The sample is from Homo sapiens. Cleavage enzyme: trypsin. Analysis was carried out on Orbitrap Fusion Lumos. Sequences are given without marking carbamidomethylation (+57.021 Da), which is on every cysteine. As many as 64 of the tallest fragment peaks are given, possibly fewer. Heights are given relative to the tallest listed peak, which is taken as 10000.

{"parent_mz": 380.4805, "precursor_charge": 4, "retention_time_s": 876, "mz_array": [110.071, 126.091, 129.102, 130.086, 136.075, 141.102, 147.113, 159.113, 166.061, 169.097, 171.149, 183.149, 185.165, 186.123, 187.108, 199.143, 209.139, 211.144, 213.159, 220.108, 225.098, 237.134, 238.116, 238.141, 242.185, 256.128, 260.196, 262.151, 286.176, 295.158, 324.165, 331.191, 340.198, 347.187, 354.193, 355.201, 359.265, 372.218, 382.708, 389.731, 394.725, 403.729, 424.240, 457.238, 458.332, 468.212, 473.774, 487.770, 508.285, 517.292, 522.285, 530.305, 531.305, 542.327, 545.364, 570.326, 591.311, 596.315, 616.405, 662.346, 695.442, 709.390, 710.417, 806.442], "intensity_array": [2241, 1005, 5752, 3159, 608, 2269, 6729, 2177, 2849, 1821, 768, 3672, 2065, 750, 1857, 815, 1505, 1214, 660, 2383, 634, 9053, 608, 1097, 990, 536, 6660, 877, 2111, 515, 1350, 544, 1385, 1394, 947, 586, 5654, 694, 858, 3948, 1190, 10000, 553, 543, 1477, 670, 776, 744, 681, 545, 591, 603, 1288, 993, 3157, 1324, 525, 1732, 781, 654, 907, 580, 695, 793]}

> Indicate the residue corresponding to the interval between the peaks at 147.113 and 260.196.
The observed gap, 113.083, agrees with the residue mass of leucine or isoleucine (L/I), 113.084.

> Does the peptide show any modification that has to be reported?
None.

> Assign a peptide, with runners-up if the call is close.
{"VHSSGKPIPASVVLK": "high"}

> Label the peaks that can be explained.
110.071 = imm(H); 129.102 = y1-H2O; 130.086 = y1-NH3; 141.102 = int PA-CO; 147.113 = y1; 159.113 = int SV-CO; 169.097 = int PA; 171.149 = int VV-CO; 183.149 = int PI-CO; 185.165 = int VL-CO; 186.123 = int GK; 187.108 = int SV; 199.143 = int VV; 209.139 = a2; 211.144 = int PI; 213.159 = int VL; 225.098 = int HS; 237.134 = b2; 238.116 = int PAS-H2O; 242.185 = y2-H2O; 256.128 = int PAS; 260.196 = y2; 286.176 = int SVV; 324.165 = b3; 347.187 = b7^2; 359.265 = y3; 394.725 = b8-H2O^2; 403.729 = b8^2; 458.332 = y4; 487.770 = b10^2; 522.285 = b11-H2O^2; 545.364 = y5; 596.315 = b6; 616.405 = y6; 695.442 = y7-H2O; 710.417 = y14^2; 806.442 = b8

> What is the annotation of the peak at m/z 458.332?
m/z 458.332 is due to y4, that is, the last 4 residues (VVLK), charge 1+.

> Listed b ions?
b2, b3, b6, b7, b8 and b10.

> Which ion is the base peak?
The annotation at m/z 403.729 is b8^2, which stands for the first 8 residues (VHSSGKPI), charge 2+.

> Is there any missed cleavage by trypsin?
There are none.